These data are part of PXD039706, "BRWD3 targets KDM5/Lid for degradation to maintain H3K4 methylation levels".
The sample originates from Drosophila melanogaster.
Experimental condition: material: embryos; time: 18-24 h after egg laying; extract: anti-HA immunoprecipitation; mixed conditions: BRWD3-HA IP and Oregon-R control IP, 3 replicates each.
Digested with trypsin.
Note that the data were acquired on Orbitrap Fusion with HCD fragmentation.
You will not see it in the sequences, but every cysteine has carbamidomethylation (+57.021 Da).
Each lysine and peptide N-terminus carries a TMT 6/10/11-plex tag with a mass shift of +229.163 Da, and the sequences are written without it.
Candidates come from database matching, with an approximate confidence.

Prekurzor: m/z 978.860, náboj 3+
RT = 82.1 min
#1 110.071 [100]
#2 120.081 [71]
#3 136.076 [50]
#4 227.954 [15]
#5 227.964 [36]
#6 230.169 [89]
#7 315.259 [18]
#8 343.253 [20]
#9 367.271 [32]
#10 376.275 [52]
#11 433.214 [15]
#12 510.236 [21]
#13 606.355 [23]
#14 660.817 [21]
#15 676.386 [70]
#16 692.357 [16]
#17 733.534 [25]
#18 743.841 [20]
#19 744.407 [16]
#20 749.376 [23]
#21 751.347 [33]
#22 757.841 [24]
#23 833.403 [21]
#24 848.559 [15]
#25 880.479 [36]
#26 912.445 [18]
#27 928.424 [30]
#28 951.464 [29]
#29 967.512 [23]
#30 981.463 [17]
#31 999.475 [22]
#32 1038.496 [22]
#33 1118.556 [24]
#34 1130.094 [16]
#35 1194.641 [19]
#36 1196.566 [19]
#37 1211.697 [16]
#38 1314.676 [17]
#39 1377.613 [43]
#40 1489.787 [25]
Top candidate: LGFEPDTELTIYDEYADKK
ID confidence: probable
PTMs: only the fixed ones | Chemical formula: C126[13C]12H211N24[15N]3O42 | Monoisotopic mass: 2933.5519 Da | Organism: Drosophila melanogaster | Precursor neutral mass: 2933.558 Da | Order taken from the database: G2-E4, P5-E8, L9-I11, Y12-D13, E14-A16
Matched peaks: y1 +K at 376.275, y2 +K at 733.534, y2^2+ at 367.271, y3 +D at 848.559, y6 +EYA at 1211.697, y6^2+ at 606.355, y8 +YD at 1489.787, y15^2+ at 1130.094, b1 +L at 343.253, b4 +GFE at 676.386, b8 at 1118.556, b10-H2O at 1314.676, a1 at 315.259, immonium F at 120.081, immonium Y at 136.076, intact tag at 230.169